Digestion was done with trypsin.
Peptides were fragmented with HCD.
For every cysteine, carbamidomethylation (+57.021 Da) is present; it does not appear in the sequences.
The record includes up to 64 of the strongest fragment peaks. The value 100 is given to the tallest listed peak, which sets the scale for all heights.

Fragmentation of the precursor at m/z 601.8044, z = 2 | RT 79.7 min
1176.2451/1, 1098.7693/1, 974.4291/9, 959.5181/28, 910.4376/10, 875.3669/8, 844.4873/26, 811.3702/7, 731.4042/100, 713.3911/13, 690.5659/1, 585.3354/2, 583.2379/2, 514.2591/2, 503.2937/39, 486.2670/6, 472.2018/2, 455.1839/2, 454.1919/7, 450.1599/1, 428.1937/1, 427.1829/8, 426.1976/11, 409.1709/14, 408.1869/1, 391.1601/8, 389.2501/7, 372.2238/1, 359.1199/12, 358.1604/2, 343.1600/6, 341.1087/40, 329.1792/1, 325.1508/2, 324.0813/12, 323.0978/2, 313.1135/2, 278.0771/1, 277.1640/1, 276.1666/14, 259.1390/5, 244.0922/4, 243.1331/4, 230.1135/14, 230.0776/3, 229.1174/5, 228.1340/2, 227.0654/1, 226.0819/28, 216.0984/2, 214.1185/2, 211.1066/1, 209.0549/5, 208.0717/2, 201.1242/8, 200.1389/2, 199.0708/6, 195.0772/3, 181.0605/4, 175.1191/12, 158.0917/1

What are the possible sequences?
1) ENDLEVNITR: 0.99

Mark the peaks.
y1-NH3 = 158.09; y1 = 175.12; int NI-CO = 200.14; int DL-CO = 201.12; int VN = 214.12; a2 = 216.10; b2-H2O = 226.08; b2-NH3 = 227.07; int NI = 228.13; int DL = 229.12; int ND = 230.08; int LE = 243.13; b2 = 244.09; y2-NH3 = 259.14; y2 = 276.17; int NIT = 329.18; b3-H2O = 341.11; int NDL = 343.16; int DLE = 358.16; b3 = 359.12; y3-NH3 = 372.22; y3 = 389.25; b4-H2O = 454.19; b4 = 472.20; y4-NH3 = 486.27; y4 = 503.29; b5-H2O = 583.24; y5-NH3 = 585.34; y6-H2O = 713.39; y6 = 731.40; y7 = 844.49; y8 = 959.52

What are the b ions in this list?
b2, b3 and b4.